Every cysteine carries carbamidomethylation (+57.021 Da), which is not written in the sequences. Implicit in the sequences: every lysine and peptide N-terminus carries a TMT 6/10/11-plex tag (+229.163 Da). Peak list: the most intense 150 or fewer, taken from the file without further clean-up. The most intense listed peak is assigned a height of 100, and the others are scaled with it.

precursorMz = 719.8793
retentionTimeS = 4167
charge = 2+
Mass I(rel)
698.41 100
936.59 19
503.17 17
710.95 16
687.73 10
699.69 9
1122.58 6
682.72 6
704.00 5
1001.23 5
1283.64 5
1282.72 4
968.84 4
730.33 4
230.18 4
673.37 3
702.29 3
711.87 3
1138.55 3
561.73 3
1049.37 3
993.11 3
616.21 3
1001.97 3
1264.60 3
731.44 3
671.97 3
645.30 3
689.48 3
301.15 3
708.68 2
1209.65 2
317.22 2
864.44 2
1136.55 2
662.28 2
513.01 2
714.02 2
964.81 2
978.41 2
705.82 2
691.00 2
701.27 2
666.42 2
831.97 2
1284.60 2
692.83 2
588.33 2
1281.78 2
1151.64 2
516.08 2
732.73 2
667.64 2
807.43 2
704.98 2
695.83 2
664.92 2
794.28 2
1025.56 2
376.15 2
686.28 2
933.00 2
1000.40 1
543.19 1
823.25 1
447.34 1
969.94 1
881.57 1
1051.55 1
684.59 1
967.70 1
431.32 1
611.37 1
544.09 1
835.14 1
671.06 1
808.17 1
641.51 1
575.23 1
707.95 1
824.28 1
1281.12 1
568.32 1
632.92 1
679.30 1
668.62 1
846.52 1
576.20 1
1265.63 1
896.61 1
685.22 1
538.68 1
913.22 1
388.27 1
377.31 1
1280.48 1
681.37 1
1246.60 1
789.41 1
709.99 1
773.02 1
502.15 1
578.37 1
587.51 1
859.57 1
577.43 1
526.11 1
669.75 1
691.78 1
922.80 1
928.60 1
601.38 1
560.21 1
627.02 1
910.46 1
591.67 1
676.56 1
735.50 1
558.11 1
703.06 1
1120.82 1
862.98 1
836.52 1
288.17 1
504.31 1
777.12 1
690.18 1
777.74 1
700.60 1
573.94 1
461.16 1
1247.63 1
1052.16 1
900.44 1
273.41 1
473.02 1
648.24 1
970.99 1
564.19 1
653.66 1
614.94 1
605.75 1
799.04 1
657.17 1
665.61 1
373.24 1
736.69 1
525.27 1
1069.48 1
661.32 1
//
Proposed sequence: ASDLTFNASQR [very strong, 99%]
Monoisotopic mass: 1437.7415 Da | Intensity explained: 19% | Backbone bonds with an ion: 8 of 10 | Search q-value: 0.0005 | Source protein: Phosphoglycolate phosphatase (PAPYR_11749, A0ABQ8U5V9) | Precursor neutral mass: 1437.744 Da
Fragment annotation: 936.59: y8, 503.17: b3, 710.95: parent-H2O^2+, 1138.55: y10, 1049.37: b8, 616.21: b4, 1264.60: b10, 301.15: b1, 864.44: b6, 1136.55: b9, 978.41: b7, 1265.63: b10 M+1, 504.31: b3 M+1

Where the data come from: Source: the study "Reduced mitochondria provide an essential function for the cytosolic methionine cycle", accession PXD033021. The sample under study is from Paratrimastix pyriformis. Sample details: material: cells; tmt channels: differential centrifugation subcellular fractions (LOPIT). The sample was digested using trypsin. Fragmentation by CID; spectra measured on Orbitrap Fusion. The fragment scans are low resolution (about ±0.5 m/z).